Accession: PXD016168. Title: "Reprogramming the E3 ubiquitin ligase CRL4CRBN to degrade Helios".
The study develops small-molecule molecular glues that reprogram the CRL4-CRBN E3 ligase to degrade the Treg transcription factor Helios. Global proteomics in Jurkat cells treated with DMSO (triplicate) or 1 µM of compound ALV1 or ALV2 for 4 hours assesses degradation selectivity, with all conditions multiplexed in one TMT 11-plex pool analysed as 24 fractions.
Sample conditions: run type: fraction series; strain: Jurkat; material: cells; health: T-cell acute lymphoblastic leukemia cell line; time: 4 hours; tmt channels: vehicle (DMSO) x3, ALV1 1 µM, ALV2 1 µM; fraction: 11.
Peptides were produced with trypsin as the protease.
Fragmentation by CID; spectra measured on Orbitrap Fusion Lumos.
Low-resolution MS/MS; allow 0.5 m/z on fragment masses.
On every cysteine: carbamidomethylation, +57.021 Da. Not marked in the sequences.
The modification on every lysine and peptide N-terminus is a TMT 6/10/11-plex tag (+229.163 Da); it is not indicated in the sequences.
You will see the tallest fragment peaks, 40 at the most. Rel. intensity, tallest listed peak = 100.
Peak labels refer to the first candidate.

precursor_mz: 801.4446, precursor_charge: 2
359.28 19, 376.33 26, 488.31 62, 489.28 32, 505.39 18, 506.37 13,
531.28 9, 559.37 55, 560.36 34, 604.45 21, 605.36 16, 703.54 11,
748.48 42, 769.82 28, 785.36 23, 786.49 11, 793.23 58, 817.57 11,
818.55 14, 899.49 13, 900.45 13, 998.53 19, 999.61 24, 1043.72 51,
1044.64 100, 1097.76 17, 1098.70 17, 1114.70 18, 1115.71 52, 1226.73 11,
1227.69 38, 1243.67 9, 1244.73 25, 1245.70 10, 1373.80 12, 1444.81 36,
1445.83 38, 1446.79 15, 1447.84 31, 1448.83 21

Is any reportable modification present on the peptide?
None.

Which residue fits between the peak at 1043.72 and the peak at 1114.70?
The gap equals 70.98 and corresponds to alanine (A), which has a residue mass of 71.04.

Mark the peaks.
359.28: b1
376.33: y1
488.31: b2
505.39: y2
531.28: a3
559.37: b3
604.45: y3
703.54: y4
785.36: b5
786.49: b5 iso1
817.57: y5
899.49: b6
998.53: b7
1043.72: y7
1097.76: b8 or y8-NH3
1114.70: y8
1226.73: b9 or y9-NH3
1243.67: y9

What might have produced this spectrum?
EEAPENVVEK, very high, 99%

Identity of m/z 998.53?
The ion observed at m/z 998.53 is b7. It represents the first 7 residues (EEAPENV), charge 1+.

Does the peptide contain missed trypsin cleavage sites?
Missed cleavages: none.

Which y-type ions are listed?
y1, y2, y3, y4, y5, y7, y8 and y9.

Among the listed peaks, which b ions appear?
b1, b2, b3, b5, b6 and b7.